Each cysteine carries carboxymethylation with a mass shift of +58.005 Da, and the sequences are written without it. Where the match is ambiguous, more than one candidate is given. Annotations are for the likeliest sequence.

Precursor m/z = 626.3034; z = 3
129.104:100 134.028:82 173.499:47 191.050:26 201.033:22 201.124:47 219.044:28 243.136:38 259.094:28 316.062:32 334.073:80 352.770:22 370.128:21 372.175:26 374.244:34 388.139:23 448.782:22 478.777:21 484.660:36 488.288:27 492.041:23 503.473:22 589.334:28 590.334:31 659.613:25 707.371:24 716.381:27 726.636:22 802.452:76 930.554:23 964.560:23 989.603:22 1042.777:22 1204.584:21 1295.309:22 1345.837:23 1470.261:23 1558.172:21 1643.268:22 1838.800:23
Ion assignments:
* 374.244 = y3 +NLK
* 488.288 = y4 +N
* 589.334 = y5 +T
* 802.452 = y7 +NV
* 930.554 = y8 +K
* 219.044 = b2 +CG
* 334.073 = b3 +D
* 129.104 = y1-H2O
* 707.371 = y12-NH3++
* 201.033 = b2-H2O
* 316.062 = b3-H2O
* 134.028 = a1
* 191.050 = a2
* 370.128 = EEE-H2O internal
* 388.139 = EEE internal
Peptide call: CGDLEEELKNVTNNLK, very likely
Mods: only the fixed ones
Elemental formula: C77H129N21O31S
Monoisotopic mass: 1875.8884 Da
Error: -0.0 ppm
Share of listed intensity explained: 49%
Backbone bonds with an ion: 7 of 15
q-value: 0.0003
Organism: Homo sapiens
Observed mass: 1875.888 Da

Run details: Species of origin: Homo sapiens. Sample conditions: material: immortalized podocytes, streptavidin pulldown; treatment: BioID bait Cdc42; genotype: nucleotide-free mutant. Enzyme used for proteolysis: trypsin. The data come from Orbitrap Fusion.